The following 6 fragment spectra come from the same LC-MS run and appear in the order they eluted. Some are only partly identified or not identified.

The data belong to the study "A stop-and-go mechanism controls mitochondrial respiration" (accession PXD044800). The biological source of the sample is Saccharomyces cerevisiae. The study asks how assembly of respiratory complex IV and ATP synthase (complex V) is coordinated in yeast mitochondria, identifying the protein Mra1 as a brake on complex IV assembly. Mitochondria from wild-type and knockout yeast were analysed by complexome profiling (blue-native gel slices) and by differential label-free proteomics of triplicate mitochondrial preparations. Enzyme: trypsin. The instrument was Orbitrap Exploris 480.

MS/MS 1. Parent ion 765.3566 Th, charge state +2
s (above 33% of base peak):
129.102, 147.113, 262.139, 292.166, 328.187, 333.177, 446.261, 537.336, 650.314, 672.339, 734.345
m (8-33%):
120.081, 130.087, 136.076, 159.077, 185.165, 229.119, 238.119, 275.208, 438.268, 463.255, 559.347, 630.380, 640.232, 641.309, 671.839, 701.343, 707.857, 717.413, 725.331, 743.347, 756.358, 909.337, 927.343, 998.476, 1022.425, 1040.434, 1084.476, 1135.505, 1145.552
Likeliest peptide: DAPTFQESALIADK + an aluminium ion in place of three protons (+23.958 Da) (site open)
Match confidence: 90%
Source protein: ATP synthase subunit gamma, mitochondrial (ATP3, P38077) | Residues: 169-182
Labelled peaks: 120.081 = F immonium; 129.102 = y1-H2O; 130.087 = y1-NH3; 147.113 = y1; 159.077 = a2; 262.139 = y2; 333.177 = y3; 446.261 = y4; 559.347 = y5; 630.380 = y6; 717.413 = y7; 756.358 = prec-H2O^2; 998.476 = y9; 1145.552 = y10

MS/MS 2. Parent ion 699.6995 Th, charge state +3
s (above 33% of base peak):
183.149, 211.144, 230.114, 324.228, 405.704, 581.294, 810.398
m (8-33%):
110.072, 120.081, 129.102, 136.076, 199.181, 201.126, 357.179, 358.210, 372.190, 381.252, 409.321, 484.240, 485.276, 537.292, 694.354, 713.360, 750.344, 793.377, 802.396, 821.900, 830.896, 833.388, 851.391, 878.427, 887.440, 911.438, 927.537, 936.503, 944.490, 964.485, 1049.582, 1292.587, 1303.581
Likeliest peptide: IPLLGPTLEDHTPPE(me)DKPN
Match confidence: 60%
Alternative assignments: IPLLGPTLEDHTPPED(me)KPN (confidence 30%)
Source protein: Cytochrome b-c1 complex subunit 10, mitochondrial (QCR10, P37299) | Residues: 59-77
Labelled peaks (top candidate): 110.072 = H immonium; 183.149 = a2; 211.144 = b2; 230.114 = y2; 324.228 = b3; 357.179 = y6^2; 358.210 = y3; 381.252 = int PLLG; 405.704 = y7^2; 484.240 = int PE(me)DK; 581.294 = int PPE(me)DK; 713.360 = y6; 793.377 = y7-NH3; 802.396 = y14^2; 810.398 = y7; 821.900 = y15-H2O^2; 830.896 = y15^2; 878.427 = y16-H2O^2; 887.440 = y16^2; 911.438 = y8; 1049.582 = b10; 1292.587 = y11

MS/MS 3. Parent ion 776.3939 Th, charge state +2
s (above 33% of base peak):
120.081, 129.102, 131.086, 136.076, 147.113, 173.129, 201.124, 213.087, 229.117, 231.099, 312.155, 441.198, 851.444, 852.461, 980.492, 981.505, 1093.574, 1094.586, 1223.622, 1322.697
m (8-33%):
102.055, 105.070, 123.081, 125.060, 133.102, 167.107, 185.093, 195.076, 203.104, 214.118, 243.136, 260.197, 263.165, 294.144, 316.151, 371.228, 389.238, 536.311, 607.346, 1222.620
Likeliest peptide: ETVELE(me)SE(me)AFELK
Match confidence: 35%
Alternative assignments: anything else (confidence 65%)
Labelled peaks: 102.055 = a1; 120.081 = F immonium; 129.102 = y1-H2O; 147.113 = y1; 203.104 = a2; 213.087 = b2-H2O; 231.099 = b2; 260.197 = y2; 312.155 = b3-H2O; 371.228 = y3-H2O; 389.238 = y3; 441.198 = b4-H2O; 536.311 = y4; 607.346 = y5; 980.492 = y8; 1093.574 = y9; 1222.620 = y10

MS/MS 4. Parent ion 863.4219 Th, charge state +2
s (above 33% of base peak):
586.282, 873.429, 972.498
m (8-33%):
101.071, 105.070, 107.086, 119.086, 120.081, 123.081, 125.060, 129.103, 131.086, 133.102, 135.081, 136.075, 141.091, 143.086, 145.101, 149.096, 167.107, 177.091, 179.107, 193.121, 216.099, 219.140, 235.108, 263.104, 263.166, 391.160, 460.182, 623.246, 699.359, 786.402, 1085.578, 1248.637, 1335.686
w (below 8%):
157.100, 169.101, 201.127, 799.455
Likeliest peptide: DFQSYIVSSLPGSTD(-h2o)K
Match confidence: 40%
Alternative assignments: DFQSYIVSSLPGST(-h2o)DK (confidence 25%); DFQSYIVSSLPGS(-h2o)TDK (confidence 20%)
Source protein: Cytochrome b-c1 complex subunit 1, mitochondrial (COR1, P07256) | Residues: 100-115
Labelled peaks (top candidate): 101.071 = Q immonium; 120.081 = F immonium; 129.103 = y1-H2O; 136.075 = Y immonium; 216.099 = int QS; 235.108 = a2; 263.104 = b2; 391.160 = b3; 460.182 = b4-H2O; 586.282 = y6; 623.246 = b5-H2O; 699.359 = y7; 786.402 = y8; 873.429 = y9; 972.498 = y10; 1085.578 = y11; 1248.637 = y12; 1335.686 = y13

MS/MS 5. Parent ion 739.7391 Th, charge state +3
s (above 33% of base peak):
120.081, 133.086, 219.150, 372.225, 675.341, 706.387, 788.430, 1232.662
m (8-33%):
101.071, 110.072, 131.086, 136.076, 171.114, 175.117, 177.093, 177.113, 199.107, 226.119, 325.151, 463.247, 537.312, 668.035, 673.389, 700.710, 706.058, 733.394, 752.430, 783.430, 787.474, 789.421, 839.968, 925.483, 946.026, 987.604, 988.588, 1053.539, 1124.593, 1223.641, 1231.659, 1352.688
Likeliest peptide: TPQGK(fo)LVLEVAQHLGENTVR
Match confidence: 85%
Alternative assignments: anything else (confidence 15%)
PTMs: formylation on K5 | Theoretical neutral mass: 2216.1913 Da | Precursor mass error: +1.9 ppm | Source protein: ATP synthase subunit beta, mitochondrial (ATP2, P00830) | Residues: 74-93 | Stretches of unproven order: G4-V7, G15-V19
Labelled peaks: 101.071 = Q immonium; 110.072 = H immonium; 171.114 = a2; 175.117 = y1; 199.107 = b2; 463.247 = y8^2; 675.341 = y6; 706.058 = y19^3; 706.387 = b13-H2O^2; 733.394 = y13^2; 752.430 = b7; 788.430 = y7; 925.483 = y8; 946.026 = y17^2; 1053.539 = y9; 1124.593 = y10; 1223.641 = y11; 1352.688 = y12

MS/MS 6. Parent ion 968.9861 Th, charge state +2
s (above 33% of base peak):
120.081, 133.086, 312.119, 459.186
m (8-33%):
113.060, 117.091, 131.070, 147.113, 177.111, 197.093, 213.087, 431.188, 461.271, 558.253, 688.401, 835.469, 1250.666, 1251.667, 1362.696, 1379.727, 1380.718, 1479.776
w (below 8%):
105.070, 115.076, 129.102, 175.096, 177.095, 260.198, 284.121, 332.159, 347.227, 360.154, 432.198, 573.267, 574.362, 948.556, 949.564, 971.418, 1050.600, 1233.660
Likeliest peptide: (fo)-APDFVESNTIFNLNTVK
Match confidence: 90%
PTMs: formylation on the N-terminus | Theoretical neutral mass: 1935.9578 Da | Precursor mass error: -0.1 ppm | Source protein: Cytochrome c oxidase subunit 1 (COX1, P00401) | Residues: 494-510 | Stretches of unproven order: A1-P2, S7-T9, T15-V16
Labelled peaks: 120.081 = F immonium; 129.102 = y1-H2O; 147.113 = y1; 197.093 = b2; 213.087 = int PD; 284.121 = a3; 312.119 = b3; 347.227 = y3; 360.154 = int PDF; 459.186 = b4; 461.271 = y4; 558.253 = b5; 574.362 = y5; 688.401 = y6; 835.469 = y7; 948.556 = y8; 971.418 = b9-H2O; 1233.660 = y11-NH3; 1250.666 = y11; 1251.667 = y11 isotope; 1362.696 = y12-NH3; 1379.727 = y12